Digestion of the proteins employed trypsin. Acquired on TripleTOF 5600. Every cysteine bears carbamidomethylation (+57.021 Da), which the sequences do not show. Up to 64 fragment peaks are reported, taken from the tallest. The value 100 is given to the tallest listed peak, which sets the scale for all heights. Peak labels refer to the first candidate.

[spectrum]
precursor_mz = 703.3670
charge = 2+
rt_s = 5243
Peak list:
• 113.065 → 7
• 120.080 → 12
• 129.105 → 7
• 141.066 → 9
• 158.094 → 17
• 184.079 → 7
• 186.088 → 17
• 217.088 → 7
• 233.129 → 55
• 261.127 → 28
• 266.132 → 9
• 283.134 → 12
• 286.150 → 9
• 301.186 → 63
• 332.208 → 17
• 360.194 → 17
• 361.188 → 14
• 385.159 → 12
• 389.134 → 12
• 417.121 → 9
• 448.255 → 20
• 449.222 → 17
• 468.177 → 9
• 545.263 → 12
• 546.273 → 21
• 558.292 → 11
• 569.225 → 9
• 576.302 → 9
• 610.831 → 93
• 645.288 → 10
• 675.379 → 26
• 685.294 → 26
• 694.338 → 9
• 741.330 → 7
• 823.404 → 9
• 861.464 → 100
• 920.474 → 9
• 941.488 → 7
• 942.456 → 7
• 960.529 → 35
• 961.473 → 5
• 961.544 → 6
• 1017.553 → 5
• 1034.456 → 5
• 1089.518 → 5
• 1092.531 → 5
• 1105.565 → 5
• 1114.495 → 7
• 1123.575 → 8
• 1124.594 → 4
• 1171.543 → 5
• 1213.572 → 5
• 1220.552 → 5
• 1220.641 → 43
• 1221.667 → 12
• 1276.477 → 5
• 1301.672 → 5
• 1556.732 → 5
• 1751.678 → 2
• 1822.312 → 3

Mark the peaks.
120.080 immonium F, 158.094 a2, 186.088 b2, 283.134 b3, 301.186 y3, 448.255 y4, 545.263 b5, 546.273 PYVW internal, 610.831 y10 2+, 675.379 y6, 861.464 y7, 960.529 y8, 1105.565 b9, 1123.575 y9, 1220.641 y10

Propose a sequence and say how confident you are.
- NAPYVWVQFPGK (high)

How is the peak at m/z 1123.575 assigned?
m/z 1123.575 corresponds to y9, i.e. the last 9 residues (YVWVQFPGK), charge 1+.